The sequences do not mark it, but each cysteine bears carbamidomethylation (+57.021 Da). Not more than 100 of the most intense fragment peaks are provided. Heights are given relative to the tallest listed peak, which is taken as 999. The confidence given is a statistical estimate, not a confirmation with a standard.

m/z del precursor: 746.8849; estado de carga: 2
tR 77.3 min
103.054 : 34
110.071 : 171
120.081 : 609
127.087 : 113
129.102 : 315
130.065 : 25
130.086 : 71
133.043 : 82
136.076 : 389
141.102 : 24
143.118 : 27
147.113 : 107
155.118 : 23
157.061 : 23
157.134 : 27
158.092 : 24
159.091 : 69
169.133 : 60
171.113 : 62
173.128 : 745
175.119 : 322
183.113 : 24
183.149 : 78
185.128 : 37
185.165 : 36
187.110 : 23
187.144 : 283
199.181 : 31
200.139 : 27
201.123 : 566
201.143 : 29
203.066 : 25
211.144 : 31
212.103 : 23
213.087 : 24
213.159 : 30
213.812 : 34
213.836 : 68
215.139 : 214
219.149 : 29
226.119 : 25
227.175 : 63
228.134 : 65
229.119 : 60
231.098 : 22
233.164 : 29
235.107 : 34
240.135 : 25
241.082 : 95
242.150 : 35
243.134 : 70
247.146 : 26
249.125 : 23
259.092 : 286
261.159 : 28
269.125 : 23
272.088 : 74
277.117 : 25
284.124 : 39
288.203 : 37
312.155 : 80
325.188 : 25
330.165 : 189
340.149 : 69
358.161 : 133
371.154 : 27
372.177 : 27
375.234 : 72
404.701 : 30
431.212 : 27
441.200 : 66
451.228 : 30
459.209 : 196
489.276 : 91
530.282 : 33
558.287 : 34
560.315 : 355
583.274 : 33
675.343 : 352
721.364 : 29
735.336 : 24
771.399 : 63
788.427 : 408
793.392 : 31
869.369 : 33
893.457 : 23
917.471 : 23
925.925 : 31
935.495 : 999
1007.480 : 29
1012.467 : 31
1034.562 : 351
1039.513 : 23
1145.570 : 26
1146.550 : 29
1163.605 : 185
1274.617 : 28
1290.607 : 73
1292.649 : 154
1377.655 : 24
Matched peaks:
| m/z | ion |
|---|---|
| 120.081 | immonium F |
| 158.092 | y1-17 |
| 173.128 | a2 |
| 175.119 | y1 |
| 183.113 | b2-18 |
| 201.123 | b2 |
| 215.139 | int LE-28 |
| 219.149 | int VF-28 |
| 229.119 | int EV |
| 231.098 | int EE-28 |
| 233.164 | int FL-28 |
| 241.082 | int EE-18 |
| 243.134 | int LE |
| 247.146 | int VF |
| 259.092 | int EE |
| 261.159 | int FL |
| 288.203 | y2 |
| 312.155 | b3-18 |
| 330.165 | b3 |
| 340.149 | int EEV-18 |
| 358.161 | int EEV |
| 372.177 | int LEE |
| 375.234 | y3 |
| 431.212 | a4 |
| 441.200 | b4-18 |
| 459.209 | b4 |
| 489.276 | y4 |
| 560.315 | y5 |
| 675.343 | y6 |
| 771.399 | y7-17 |
| 788.427 | y7 |
| 935.495 | y8 |
| 1034.562 | y9 |
| 1163.605 | y10 |
| 1292.649 | y11 |
Peptide call: SLEEVFLDANSIR (prob. 99%)
Monoisotopic mass: 1491.7569 Da; Error: -1.1 ppm; Share of listed intensity explained: 67%; Bond coverage: 11 of 12; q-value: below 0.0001; Protein: Disease resistance R13L4/SHOC-2-like LRR domain-containing protein (DPMN_183038, A0A9D4DFC6); Protein's organism: Dreissena polymorpha; Neutral mass: 1491.755 Da

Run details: Sample species: Dreissena polymorpha. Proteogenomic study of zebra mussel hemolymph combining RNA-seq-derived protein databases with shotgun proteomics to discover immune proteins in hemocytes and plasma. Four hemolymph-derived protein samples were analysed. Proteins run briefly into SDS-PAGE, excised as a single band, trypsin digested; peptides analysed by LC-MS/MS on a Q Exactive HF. Protein cleavage by trypsin.